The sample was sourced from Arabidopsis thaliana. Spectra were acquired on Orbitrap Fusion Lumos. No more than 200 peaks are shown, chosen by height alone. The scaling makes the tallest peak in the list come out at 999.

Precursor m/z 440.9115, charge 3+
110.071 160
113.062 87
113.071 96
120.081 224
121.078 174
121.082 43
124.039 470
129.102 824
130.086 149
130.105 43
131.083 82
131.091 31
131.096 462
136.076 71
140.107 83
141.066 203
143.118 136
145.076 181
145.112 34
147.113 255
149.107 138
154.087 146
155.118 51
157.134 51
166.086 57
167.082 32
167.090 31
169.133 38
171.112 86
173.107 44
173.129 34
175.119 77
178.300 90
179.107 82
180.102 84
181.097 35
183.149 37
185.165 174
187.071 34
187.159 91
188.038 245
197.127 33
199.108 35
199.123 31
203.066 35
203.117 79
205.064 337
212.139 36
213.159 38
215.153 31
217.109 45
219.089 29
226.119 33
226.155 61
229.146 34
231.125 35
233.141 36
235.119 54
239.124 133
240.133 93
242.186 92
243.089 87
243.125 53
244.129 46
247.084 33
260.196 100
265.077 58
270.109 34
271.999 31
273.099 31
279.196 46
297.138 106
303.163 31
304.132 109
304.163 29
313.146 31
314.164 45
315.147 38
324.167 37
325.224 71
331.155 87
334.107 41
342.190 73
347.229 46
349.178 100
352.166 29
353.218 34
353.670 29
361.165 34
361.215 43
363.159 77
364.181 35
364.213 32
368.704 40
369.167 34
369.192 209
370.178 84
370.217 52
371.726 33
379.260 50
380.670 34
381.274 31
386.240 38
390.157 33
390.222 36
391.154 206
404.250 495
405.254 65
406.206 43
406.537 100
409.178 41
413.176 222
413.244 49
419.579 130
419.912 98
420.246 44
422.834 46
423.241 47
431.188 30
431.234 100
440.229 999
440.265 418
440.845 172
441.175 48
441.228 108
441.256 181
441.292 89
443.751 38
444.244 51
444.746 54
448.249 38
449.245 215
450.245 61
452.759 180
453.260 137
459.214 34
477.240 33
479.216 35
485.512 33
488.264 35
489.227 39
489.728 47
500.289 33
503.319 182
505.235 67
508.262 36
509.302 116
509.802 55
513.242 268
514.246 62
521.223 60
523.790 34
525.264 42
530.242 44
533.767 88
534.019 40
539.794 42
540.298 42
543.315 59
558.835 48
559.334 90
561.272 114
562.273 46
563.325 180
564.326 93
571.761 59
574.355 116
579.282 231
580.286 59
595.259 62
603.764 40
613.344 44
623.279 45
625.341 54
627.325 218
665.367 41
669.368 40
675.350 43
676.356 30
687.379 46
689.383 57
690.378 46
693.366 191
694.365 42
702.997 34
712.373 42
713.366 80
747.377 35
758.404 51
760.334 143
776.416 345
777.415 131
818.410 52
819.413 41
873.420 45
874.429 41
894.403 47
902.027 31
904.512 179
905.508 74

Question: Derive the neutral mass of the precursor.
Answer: 1319.713 Da. Working: subtract the proton mass 1.00728 from the m/z, then multiply by 3.

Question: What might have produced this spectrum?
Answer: GM(ox)VLKSDAVGSIK
Est. probability: 0.99

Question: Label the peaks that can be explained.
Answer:
129.102 y1-H2O
130.086 y1-NH3
130.105 y1-H2O M+1
131.091 y1-NH3 M+1
141.066 b2-CH4SO
147.113 y1
205.064 b2
226.119 int(VGS-H2O)
240.133 b3-CH4SO
242.186 y2-H2O
244.129 int(VGS)
260.196 y2
304.132 b3
347.229 y3
353.218 b4-CH4SO
386.240 y4-H2O
404.250 y4
405.254 y4 M+1
419.579 p-CH4SO^3+
419.912 p-CH4SO^3+ M+1
420.246 p-CH4SO^3+ M+2
443.751 y9-H2O^2+
444.244 y9-NH3^2+
444.746 y9-NH3^2+ M+1
452.759 y9^2+
453.260 y9^2+ M+1
503.319 y5
509.302 y10^2+
509.802 y10^2+ M+1
558.835 y11^2+
574.355 y6
689.383 y7
690.378 y7 M+1
747.377 b7
758.404 y8-H2O
776.416 y8
777.415 y8 M+1
818.410 b8
819.413 b8 M+1
904.512 y9
905.508 y9 M+1

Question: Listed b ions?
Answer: b2, b3, b7 and b8.